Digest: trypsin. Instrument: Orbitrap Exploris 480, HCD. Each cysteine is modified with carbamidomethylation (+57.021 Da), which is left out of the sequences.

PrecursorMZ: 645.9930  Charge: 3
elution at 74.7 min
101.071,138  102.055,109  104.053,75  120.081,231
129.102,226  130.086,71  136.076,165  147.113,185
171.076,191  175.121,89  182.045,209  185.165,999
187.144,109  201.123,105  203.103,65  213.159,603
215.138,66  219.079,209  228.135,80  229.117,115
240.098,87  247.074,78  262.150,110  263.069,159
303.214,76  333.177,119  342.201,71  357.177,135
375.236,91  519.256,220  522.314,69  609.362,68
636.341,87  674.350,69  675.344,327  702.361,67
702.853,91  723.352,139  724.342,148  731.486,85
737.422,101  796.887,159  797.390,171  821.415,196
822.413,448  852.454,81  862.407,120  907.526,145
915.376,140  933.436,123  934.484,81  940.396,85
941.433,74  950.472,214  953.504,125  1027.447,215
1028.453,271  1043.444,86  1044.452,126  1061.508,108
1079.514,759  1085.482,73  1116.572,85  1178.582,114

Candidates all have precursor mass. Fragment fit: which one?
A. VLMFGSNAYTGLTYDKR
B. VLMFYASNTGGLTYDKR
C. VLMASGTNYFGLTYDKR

A, VLMFGSNAYTGLTYDKR. b and y ions matched: 9 for A, 7 for B and 6 for C.

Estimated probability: 0.99
Peaks accounted for: y1+ = 175.121, y2+ = 303.214, y7+ = 852.454, y8+ = 953.504, y9+ = 1116.572, y13++ = 723.352, y14++ = 796.887, y15++ = 862.407, b2+ = 213.159, a2+ = 185.165, imm M = 104.053, imm F = 120.081, imm Y = 136.076, y14++ M+1 = 797.390
Likely also present: LVEQFGVWGEK [z=2] - y1+ = 147.113, y3+ = 333.177, b3+ = 342.201, y4+ = 519.256, b6+ = 674.350, y6+ = 675.344, y7+ = 822.413, y8+ = 950.472, y9+ = 1079.514, y10+ = 1178.582